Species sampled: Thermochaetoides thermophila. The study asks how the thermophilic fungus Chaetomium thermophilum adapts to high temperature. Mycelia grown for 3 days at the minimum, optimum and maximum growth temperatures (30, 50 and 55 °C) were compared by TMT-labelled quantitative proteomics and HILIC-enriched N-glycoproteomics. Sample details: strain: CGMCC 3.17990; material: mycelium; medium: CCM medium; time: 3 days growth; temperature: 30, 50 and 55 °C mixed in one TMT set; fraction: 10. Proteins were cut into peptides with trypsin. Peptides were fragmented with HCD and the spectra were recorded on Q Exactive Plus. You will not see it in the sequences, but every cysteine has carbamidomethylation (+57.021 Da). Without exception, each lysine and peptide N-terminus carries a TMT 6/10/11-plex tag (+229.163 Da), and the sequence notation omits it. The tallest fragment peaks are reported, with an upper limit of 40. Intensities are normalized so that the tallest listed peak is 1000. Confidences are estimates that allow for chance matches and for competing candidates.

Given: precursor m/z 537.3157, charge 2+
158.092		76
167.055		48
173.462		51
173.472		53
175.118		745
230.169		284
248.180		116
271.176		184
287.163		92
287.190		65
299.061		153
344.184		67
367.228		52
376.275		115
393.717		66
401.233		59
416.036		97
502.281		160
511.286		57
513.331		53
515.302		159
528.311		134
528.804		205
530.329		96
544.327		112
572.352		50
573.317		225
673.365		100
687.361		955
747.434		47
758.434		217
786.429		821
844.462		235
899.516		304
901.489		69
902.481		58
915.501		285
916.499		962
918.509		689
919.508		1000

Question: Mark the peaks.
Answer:
175.118,y1 +R
572.352,y5
287.190,b1 +G
401.233,b2 +N
502.281,b3 +T
573.317,b4 +A
687.361,b5 +N
786.429,b6 +V
899.516,b7 +I
158.092,y1-NH3
271.176,y2-NH3
758.434,a6
528.311,p-H2O²⁺
528.804,p-NH3²⁺
230.169,tag ion

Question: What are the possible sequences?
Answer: GNTANVIR
Conf.: almost certain, 99%